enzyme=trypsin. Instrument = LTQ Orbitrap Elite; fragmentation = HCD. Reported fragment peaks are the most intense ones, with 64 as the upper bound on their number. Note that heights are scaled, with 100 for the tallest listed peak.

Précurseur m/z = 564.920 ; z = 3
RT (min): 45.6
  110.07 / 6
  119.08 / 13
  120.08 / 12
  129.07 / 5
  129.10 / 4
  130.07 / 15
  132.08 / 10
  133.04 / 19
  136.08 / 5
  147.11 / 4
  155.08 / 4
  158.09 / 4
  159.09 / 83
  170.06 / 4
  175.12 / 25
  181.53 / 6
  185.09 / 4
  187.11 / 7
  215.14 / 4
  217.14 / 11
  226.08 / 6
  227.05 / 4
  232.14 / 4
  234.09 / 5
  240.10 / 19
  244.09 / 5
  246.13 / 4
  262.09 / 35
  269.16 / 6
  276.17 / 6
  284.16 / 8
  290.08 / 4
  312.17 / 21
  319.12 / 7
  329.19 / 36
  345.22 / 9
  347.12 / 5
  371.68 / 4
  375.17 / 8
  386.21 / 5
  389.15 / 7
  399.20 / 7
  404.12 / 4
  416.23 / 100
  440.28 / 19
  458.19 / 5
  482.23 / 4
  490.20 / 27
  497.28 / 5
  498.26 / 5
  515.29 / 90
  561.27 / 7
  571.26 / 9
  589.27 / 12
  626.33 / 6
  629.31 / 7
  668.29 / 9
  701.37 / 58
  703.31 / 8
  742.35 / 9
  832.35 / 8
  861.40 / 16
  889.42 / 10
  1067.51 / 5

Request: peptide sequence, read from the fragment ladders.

A neutral mass of 1691.738 Da follows from the precursor at m/z 564.920 with charge 3+.

y series, reading in from the C-terminus, initial value water plus a proton (19.018):
y1 175.12: +156.10 = R
y2 232.14: +57.02 = G
y3 329.19: +97.05 = P
y4 416.23: +87.04 = S
y5 515.29: +99.06 = V
y6 701.37: +186.08 = W
y7 861.40: +160.03 = C(+57.02)
Gap from the last y ion to MH+: 831.35 = a gap that this step does not resolve

We read the b series from the N-terminus, starting from a proton (1.007):
b2 262.09: +261.08 = possibly C(+57.02) + T, or M(+15.99) + N (order not shown)
b3 375.17: +113.08 = L/I
b4 490.20: +115.03 = D
b5 589.27: +99.07 = V
b6 703.31: +114.04 = N
b7 832.35: +129.04 = E

Together the steps give <gap 261.08>LDVNEC(cam)WVSPGR, with each open stretch written as its mass. L = Leu or Ile.

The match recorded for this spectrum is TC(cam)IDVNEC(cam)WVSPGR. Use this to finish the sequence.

261.08 Da is TC(cam), whose residues add up to 261.078.
Whole peptide: calculated 1691.740 Da, measured 1691.738.

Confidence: confident
Peak identities:
133.04: immonium C(cam)
155.08: int(PG)
158.09: y1-NH3
159.09: immonium W
175.12: y1
185.09: int(SP)
187.11: int(VS)
226.08: int(NE-H2O)
232.14: y2
234.09: a2
244.09: int(NE)
262.09: b2
284.16: int(VSP)
290.08: int(EC(cam))
312.17: y3-NH3
319.12: int(C(cam)W-CO)
329.19: y3
347.12: int(C(cam)W)
375.17: b3
389.15: int(C(cam)ID)
399.20: y4-NH3
404.12: int(NEC(cam))
416.23: y4
458.19: int(DVNE)
490.20: b4
497.28: y5-H2O
515.29: y5
561.27: a5
589.27: b5
701.37: y6
703.31: b6
832.35: b7
861.40: y7